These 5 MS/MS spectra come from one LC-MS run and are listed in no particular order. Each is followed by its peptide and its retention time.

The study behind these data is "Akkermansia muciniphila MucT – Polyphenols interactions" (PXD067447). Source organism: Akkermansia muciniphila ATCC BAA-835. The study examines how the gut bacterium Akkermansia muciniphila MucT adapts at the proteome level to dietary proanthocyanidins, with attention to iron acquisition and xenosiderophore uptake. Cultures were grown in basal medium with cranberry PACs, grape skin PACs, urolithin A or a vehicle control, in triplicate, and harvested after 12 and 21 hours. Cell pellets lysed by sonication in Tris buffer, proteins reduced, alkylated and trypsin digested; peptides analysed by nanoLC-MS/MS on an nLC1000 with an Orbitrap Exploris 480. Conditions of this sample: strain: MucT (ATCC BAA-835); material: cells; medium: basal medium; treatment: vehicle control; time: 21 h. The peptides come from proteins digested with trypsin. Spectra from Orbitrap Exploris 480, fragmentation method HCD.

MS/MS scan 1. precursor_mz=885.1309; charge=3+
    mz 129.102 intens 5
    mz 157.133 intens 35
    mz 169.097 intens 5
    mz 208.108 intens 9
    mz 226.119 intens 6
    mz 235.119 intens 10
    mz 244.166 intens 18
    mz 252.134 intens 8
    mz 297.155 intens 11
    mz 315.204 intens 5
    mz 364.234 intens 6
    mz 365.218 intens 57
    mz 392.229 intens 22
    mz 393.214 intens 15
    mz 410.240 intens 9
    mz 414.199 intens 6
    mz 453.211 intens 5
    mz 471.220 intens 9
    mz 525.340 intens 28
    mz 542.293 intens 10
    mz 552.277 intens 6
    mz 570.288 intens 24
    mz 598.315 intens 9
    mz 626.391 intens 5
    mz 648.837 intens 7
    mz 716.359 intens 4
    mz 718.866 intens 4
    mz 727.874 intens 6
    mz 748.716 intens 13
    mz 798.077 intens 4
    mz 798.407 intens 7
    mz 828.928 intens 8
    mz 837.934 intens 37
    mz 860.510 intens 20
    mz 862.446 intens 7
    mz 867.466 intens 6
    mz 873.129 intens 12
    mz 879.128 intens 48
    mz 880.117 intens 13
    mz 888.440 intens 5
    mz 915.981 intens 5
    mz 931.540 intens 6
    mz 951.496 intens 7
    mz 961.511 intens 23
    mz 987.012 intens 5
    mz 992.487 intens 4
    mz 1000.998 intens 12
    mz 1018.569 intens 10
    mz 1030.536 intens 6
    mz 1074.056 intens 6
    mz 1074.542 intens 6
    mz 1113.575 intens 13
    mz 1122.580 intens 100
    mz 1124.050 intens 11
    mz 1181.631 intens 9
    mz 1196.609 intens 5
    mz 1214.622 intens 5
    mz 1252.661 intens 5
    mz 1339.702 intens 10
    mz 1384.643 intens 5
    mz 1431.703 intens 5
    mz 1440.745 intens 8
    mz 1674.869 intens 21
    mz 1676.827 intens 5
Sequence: QPAIPSSAAGVPHTSAYSAPHTPLAPK
Match confidence: 99%
Not ruled out: nothing close
Annotated peaks:
    mz 129.102 intens 5 y1-H2O
    mz 157.133 intens 35 none
    mz 169.097 intens 5 internal PA
    mz 208.108 intens 9 b2-H2O
    mz 226.119 intens 6 b2
    mz 235.119 intens 10 internal PH
    mz 244.166 intens 18 y2
    mz 252.134 intens 8 none
    mz 297.155 intens 11 b3
    mz 315.204 intens 5 y3
    mz 364.234 intens 6 none
    mz 365.218 intens 57 none
    mz 392.229 intens 22 b4-H2O
    mz 393.214 intens 15 b4-NH3
    mz 410.240 intens 9 b4
    mz 414.199 intens 6 internal PSSAA
    mz 453.211 intens 5 none
    mz 471.220 intens 9 internal PSSAAG
    mz 525.340 intens 28 y5
    mz 542.293 intens 10 none
    mz 552.277 intens 6 none
    mz 570.288 intens 24 none
    mz 598.315 intens 9 b13-H2O^2+
    mz 626.391 intens 5 y6
    mz 648.837 intens 7 b14-H2O^2+
    mz 716.359 intens 4 none
    mz 718.866 intens 4 none
    mz 727.874 intens 6 b16-H2O^2+
    mz 748.716 intens 13 none
    mz 798.077 intens 4 none
    mz 798.407 intens 7 none
    mz 828.928 intens 8 y16-H2O^2+
    mz 837.934 intens 37 y16^2+
    mz 860.510 intens 20 y8
    mz 862.446 intens 7 b10-H2O
    mz 867.466 intens 6 none
    mz 873.129 intens 12 none
    mz 879.128 intens 48 precursor-H2O^3+
    mz 880.117 intens 13 none
    mz 888.440 intens 5 b19-H2O^2+
    mz 915.981 intens 5 y18^2+
    mz 931.540 intens 6 y9
    mz 951.496 intens 7 y19^2+
    mz 961.511 intens 23 b11-H2O
    mz 987.012 intens 5 y20^2+
    mz 992.487 intens 4 none
    mz 1000.998 intens 12 none
    mz 1018.569 intens 10 y10
    mz 1030.536 intens 6 y21^2+
    mz 1074.056 intens 6 y22^2+
    mz 1074.542 intens 6 none
    mz 1113.575 intens 13 y23-H2O^2+
    mz 1122.580 intens 100 y23^2+
    mz 1124.050 intens 11 none
    mz 1181.631 intens 9 y11
    mz 1196.609 intens 5 b13-NH3
    mz 1214.622 intens 5 y25^2+
    mz 1252.661 intens 5 y12
    mz 1339.702 intens 10 y13
    mz 1384.643 intens 5 none
    mz 1431.703 intens 5 none
    mz 1440.745 intens 8 y14
    mz 1674.869 intens 21 y16
    mz 1676.827 intens 5 none
Elution time: 22.2 minutes

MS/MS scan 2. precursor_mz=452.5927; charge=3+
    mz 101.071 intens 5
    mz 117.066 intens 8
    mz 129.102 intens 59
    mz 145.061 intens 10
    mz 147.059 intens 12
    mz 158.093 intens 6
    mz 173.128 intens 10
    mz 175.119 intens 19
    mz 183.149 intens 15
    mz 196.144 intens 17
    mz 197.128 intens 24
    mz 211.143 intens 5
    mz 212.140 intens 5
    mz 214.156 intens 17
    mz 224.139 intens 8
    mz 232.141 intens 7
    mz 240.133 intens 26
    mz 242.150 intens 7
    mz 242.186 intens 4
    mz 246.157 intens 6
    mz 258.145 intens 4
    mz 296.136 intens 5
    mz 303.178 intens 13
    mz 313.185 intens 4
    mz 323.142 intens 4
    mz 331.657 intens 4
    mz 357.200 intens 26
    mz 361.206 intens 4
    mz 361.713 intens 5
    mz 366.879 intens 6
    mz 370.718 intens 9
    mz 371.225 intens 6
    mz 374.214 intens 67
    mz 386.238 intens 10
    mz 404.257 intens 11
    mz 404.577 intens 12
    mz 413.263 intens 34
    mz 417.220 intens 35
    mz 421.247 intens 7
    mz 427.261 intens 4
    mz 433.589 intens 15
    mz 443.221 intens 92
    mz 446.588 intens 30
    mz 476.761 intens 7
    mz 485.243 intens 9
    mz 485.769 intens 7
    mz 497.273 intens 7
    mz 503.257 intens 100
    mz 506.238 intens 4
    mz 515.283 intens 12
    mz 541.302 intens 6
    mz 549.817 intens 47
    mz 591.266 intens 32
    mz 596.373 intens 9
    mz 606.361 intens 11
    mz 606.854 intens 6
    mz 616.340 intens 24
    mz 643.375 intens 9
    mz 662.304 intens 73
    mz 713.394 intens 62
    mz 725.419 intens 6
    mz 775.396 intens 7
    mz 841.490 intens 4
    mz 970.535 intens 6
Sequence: GSIKEKPIEGAAR
Match confidence: 99%
Not ruled out: nothing close
Annotated peaks:
    mz 101.071 intens 5 none
    mz 117.066 intens 8 a2
    mz 129.102 intens 59 none
    mz 145.061 intens 10 b2
    mz 147.059 intens 12 none
    mz 158.093 intens 6 y1-NH3
    mz 173.128 intens 10 none
    mz 175.119 intens 19 y1
    mz 183.149 intens 15 internal PI-CO
    mz 196.144 intens 17 none
    mz 197.128 intens 24 none
    mz 211.143 intens 5 internal PI
    mz 212.140 intens 5 none
    mz 214.156 intens 17 none
    mz 224.139 intens 8 none
    mz 232.141 intens 7 none
    mz 240.133 intens 26 b3-H2O
    mz 242.150 intens 7 none
    mz 242.186 intens 4 internal IK
    mz 246.157 intens 6 y2
    mz 258.145 intens 4 b3
    mz 296.136 intens 5 none
    mz 303.178 intens 13 none
    mz 313.185 intens 4 b6-H2O^2+
    mz 323.142 intens 4 none
    mz 331.657 intens 4 none
    mz 357.200 intens 26 y7^2+
    mz 361.206 intens 4 none
    mz 361.713 intens 5 b7-H2O^2+
    mz 366.879 intens 6 y10^3+
    mz 370.718 intens 9 b7^2+
    mz 371.225 intens 6 none
    mz 374.214 intens 67 y4
    mz 386.238 intens 10 b4
    mz 404.257 intens 11 none
    mz 404.577 intens 12 y11^3+
    mz 413.263 intens 34 none
    mz 417.220 intens 35 none
    mz 421.247 intens 7 y8^2+
    mz 427.261 intens 4 b8^2+
    mz 433.589 intens 15 y12^3+
    mz 443.221 intens 92 none
    mz 446.588 intens 30 precursor-H2O^3+
    mz 476.761 intens 7 y9-H2O^2+
    mz 485.243 intens 9 y5-H2O
    mz 485.769 intens 7 y9^2+
    mz 497.273 intens 7 b5-H2O
    mz 503.257 intens 100 y5
    mz 506.238 intens 4 none
    mz 515.283 intens 12 b5
    mz 541.302 intens 6 y10-NH3^2+
    mz 549.817 intens 47 y10^2+
    mz 591.266 intens 32 none
    mz 596.373 intens 9 none
    mz 606.361 intens 11 y11^2+
    mz 606.854 intens 6 none
    mz 616.340 intens 24 y6
    mz 643.375 intens 9 b6
    mz 662.304 intens 73 none
    mz 713.394 intens 62 y7
    mz 725.419 intens 6 none
    mz 775.396 intens 7 none
    mz 841.490 intens 4 y8
    mz 970.535 intens 6 y9
Elution time: 8.3 minutes

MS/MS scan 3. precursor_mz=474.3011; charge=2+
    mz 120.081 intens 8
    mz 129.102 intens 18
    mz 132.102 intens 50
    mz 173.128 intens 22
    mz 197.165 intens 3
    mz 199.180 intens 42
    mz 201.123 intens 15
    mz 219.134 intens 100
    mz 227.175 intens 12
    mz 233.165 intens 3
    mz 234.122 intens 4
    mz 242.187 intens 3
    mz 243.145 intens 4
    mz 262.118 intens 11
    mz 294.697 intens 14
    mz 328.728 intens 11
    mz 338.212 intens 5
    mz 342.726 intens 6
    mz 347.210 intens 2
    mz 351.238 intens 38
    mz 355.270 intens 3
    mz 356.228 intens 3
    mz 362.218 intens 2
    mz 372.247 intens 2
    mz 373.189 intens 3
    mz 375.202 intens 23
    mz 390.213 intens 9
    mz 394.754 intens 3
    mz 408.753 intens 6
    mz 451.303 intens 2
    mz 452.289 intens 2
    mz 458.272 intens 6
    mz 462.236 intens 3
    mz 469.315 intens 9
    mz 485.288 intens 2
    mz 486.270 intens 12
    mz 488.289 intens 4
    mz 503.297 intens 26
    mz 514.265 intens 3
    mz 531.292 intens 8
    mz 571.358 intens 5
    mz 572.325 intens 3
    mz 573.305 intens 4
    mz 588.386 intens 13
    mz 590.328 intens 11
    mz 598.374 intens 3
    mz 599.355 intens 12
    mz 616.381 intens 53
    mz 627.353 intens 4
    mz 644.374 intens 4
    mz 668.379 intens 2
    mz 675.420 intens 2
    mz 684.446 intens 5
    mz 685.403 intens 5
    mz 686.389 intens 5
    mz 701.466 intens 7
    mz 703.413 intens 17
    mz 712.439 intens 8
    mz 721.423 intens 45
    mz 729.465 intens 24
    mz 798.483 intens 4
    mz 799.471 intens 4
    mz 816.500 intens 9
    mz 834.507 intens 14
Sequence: LLKNFISL
Match confidence: 99%
Not ruled out: nothing close
Annotated peaks:
    mz 120.081 intens 8 imm F
    mz 129.102 intens 18 none
    mz 132.102 intens 50 y1
    mz 173.128 intens 22 none
    mz 197.165 intens 3 none
    mz 199.180 intens 42 a2
    mz 201.123 intens 15 y2-H2O
    mz 219.134 intens 100 y2
    mz 227.175 intens 12 b2
    mz 233.165 intens 3 none
    mz 234.122 intens 4 internal NF-CO
    mz 242.187 intens 3 internal LK
    mz 243.145 intens 4 internal KN
    mz 262.118 intens 11 internal NF
    mz 294.697 intens 14 none
    mz 328.728 intens 11 none
    mz 338.212 intens 5 none
    mz 342.726 intens 6 none
    mz 347.210 intens 2 none
    mz 351.238 intens 38 none
    mz 355.270 intens 3 b3
    mz 356.228 intens 3 b6-H2O^2+
    mz 362.218 intens 2 none
    mz 372.247 intens 2 none
    mz 373.189 intens 3 none
    mz 375.202 intens 23 internal NFI
    mz 390.213 intens 9 internal KNF
    mz 394.754 intens 3 none
    mz 408.753 intens 6 b7^2+
    mz 451.303 intens 2 b4-H2O
    mz 452.289 intens 2 b4-NH3
    mz 458.272 intens 6 none
    mz 462.236 intens 3 internal NFIS
    mz 469.315 intens 9 b4
    mz 485.288 intens 2 none
    mz 486.270 intens 12 none
    mz 488.289 intens 4 none
    mz 503.297 intens 26 internal LKNF
    mz 514.265 intens 3 none
    mz 531.292 intens 8 none
    mz 571.358 intens 5 none
    mz 572.325 intens 3 none
    mz 573.305 intens 4 none
    mz 588.386 intens 13 a5
    mz 590.328 intens 11 none
    mz 598.374 intens 3 b5-H2O
    mz 599.355 intens 12 b5-NH3
    mz 616.381 intens 53 b5
    mz 627.353 intens 4 none
    mz 644.374 intens 4 none
    mz 668.379 intens 2 none
    mz 675.420 intens 2 none
    mz 684.446 intens 5 none
    mz 685.403 intens 5 none
    mz 686.389 intens 5 none
    mz 701.466 intens 7 a6
    mz 703.413 intens 17 y6-H2O
    mz 712.439 intens 8 b6-NH3
    mz 721.423 intens 45 y6
    mz 729.465 intens 24 b6
    mz 798.483 intens 4 b7-H2O
    mz 799.471 intens 4 b7-NH3
    mz 816.500 intens 9 b7
    mz 834.507 intens 14 y7
Elution time: 35.5 minutes

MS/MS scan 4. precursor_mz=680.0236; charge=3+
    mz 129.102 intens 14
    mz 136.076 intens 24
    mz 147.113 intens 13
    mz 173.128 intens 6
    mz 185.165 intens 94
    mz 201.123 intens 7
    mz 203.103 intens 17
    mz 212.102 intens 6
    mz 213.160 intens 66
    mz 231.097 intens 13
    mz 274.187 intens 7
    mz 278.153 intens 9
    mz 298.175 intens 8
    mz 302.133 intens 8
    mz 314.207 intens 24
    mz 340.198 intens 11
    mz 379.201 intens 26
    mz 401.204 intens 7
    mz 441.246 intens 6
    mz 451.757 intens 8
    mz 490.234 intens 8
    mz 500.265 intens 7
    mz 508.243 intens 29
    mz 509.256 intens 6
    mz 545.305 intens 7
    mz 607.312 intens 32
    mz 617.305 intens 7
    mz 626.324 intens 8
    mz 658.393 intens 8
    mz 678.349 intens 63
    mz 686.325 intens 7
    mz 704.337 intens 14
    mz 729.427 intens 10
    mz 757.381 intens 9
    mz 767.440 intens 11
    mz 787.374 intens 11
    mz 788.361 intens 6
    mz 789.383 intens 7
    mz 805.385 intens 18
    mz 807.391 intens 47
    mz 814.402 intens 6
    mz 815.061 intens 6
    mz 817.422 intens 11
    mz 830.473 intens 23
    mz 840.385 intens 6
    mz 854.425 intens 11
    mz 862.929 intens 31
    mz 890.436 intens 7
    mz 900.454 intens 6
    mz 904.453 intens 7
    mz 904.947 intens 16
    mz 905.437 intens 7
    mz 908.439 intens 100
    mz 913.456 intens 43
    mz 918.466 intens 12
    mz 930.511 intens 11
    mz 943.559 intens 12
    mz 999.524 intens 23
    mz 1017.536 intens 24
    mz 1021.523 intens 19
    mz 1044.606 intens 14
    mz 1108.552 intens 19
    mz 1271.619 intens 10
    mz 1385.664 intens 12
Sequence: LVTPNKNYSITEAVETMK
Match confidence: 99%
Not ruled out: nothing close
Annotated peaks:
    mz 129.102 intens 14 y1-H2O
    mz 136.076 intens 24 imm Y
    mz 147.113 intens 13 y1
    mz 173.128 intens 6 internal VT-CO
    mz 185.165 intens 94 a2
    mz 201.123 intens 7 internal VT
    mz 203.103 intens 17 none
    mz 212.102 intens 6 internal PN
    mz 213.160 intens 66 b2
    mz 231.097 intens 13 internal TE
    mz 274.187 intens 7 none
    mz 278.153 intens 9 y2
    mz 298.175 intens 8 internal VTP
    mz 302.133 intens 8 internal TEA
    mz 314.207 intens 24 b3
    mz 340.198 intens 11 internal PNK
    mz 379.201 intens 26 y3
    mz 401.204 intens 7 internal TEAV
    mz 441.246 intens 6 internal TPNK
    mz 451.757 intens 8 none
    mz 490.234 intens 8 y4-H2O
    mz 500.265 intens 7 b9-H2O^2+
    mz 508.243 intens 29 y4
    mz 509.256 intens 6 none
    mz 545.305 intens 7 none
    mz 607.312 intens 32 y5
    mz 617.305 intens 7 internal PNKNY
    mz 626.324 intens 8 none
    mz 658.393 intens 8 none
    mz 678.349 intens 63 y6
    mz 686.325 intens 7 none
    mz 704.337 intens 14 internal PNKNYS
    mz 729.427 intens 10 none
    mz 757.381 intens 9 y13^2+
    mz 767.440 intens 11 b7
    mz 787.374 intens 11 none
    mz 788.361 intens 6 none
    mz 789.383 intens 7 y7-H2O
    mz 805.385 intens 18 none
    mz 807.391 intens 47 y7
    mz 814.402 intens 6 y14^2+
    mz 815.061 intens 6 none
    mz 817.422 intens 11 none
    mz 830.473 intens 23 none
    mz 840.385 intens 6 none
    mz 854.425 intens 11 none
    mz 862.929 intens 31 y15^2+
    mz 890.436 intens 7 y8-H2O
    mz 900.454 intens 6 none
    mz 904.453 intens 7 y16-H2O^2+
    mz 904.947 intens 16 y16-NH3^2+
    mz 905.437 intens 7 none
    mz 908.439 intens 100 y8
    mz 913.456 intens 43 y16^2+
    mz 918.466 intens 12 none
    mz 930.511 intens 11 b8
    mz 943.559 intens 12 none
    mz 999.524 intens 23 b9-H2O
    mz 1017.536 intens 24 b9
    mz 1021.523 intens 19 y9
    mz 1044.606 intens 14 none
    mz 1108.552 intens 19 y10
    mz 1271.619 intens 10 y11
    mz 1385.664 intens 12 y12
Probably mixed in: TTLTLTAIAQAQK (2+, m/z 680.40): b2 203.103, y5 545.305, y7 729.427, y8 830.473, y9 943.559, y10 1044.606
Elution time: 28.7 minutes

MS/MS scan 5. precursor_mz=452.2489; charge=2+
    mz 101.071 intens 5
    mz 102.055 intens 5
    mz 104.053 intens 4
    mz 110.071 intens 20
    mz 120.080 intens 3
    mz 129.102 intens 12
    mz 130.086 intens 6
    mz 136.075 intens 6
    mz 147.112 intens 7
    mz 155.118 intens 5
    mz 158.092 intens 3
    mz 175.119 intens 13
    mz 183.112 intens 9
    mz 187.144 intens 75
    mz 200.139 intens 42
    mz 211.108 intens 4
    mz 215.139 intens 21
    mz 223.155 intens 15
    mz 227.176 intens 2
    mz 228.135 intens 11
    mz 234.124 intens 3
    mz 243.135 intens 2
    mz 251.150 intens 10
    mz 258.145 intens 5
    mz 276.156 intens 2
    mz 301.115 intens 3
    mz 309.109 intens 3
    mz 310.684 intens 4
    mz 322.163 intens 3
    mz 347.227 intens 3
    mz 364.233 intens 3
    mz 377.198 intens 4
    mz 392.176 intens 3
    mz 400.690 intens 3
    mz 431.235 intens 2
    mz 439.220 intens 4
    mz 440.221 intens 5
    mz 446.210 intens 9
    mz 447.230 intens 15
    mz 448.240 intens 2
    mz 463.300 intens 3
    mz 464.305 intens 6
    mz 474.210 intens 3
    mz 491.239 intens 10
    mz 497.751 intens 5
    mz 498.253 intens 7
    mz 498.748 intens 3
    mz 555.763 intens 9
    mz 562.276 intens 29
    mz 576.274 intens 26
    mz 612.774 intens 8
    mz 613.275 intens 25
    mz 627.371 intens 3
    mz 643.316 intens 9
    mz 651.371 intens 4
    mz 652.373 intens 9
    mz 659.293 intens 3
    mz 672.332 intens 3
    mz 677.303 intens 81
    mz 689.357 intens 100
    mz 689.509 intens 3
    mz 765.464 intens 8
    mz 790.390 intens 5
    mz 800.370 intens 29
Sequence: TILENASR
Match confidence: 99%
Not ruled out: nothing close
Annotated peaks:
    mz 101.071 intens 5 none
    mz 102.055 intens 5 imm E
    mz 104.053 intens 4 none
    mz 110.071 intens 20 none
    mz 120.080 intens 3 none
    mz 129.102 intens 12 none
    mz 130.086 intens 6 none
    mz 136.075 intens 6 none
    mz 147.112 intens 7 none
    mz 155.118 intens 5 none
    mz 158.092 intens 3 y1-NH3
    mz 175.119 intens 13 y1
    mz 183.112 intens 9 none
    mz 187.144 intens 75 a2
    mz 200.139 intens 42 none
    mz 211.108 intens 4 none
    mz 215.139 intens 21 b2
    mz 223.155 intens 15 none
    mz 227.176 intens 2 none
    mz 228.135 intens 11 none
    mz 234.124 intens 3 none
    mz 243.135 intens 2 none
    mz 251.150 intens 10 none
    mz 258.145 intens 5 none
    mz 276.156 intens 2 none
    mz 301.115 intens 3 none
    mz 309.109 intens 3 none
    mz 310.684 intens 4 none
    mz 322.163 intens 3 none
    mz 347.227 intens 3 none
    mz 364.233 intens 3 none
    mz 377.198 intens 4 none
    mz 392.176 intens 3 none
    mz 400.690 intens 3 none
    mz 431.235 intens 2 none
    mz 439.220 intens 4 none
    mz 440.221 intens 5 none
    mz 446.210 intens 9 none
    mz 447.230 intens 15 y4
    mz 448.240 intens 2 none
    mz 463.300 intens 3 none
    mz 464.305 intens 6 none
    mz 474.210 intens 3 none
    mz 491.239 intens 10 none
    mz 497.751 intens 5 none
    mz 498.253 intens 7 none
    mz 498.748 intens 3 none
    mz 555.763 intens 9 none
    mz 562.276 intens 29 none
    mz 576.274 intens 26 y5
    mz 612.774 intens 8 none
    mz 613.275 intens 25 none
    mz 627.371 intens 3 none
    mz 643.316 intens 9 none
    mz 651.371 intens 4 none
    mz 652.373 intens 9 none
    mz 659.293 intens 3 none
    mz 672.332 intens 3 y6-NH3
    mz 677.303 intens 81 none
    mz 689.357 intens 100 y6
    mz 689.509 intens 3 none
    mz 765.464 intens 8 none
    mz 790.390 intens 5 none
    mz 800.370 intens 29 none
Probably mixed in: HILVYEK (2+, m/z 451.26): y1 147.112, b2 251.150, y2 276.156, b3 364.233, y3 439.220, b4 463.300, y5 651.371
Elution time: 12.7 minutes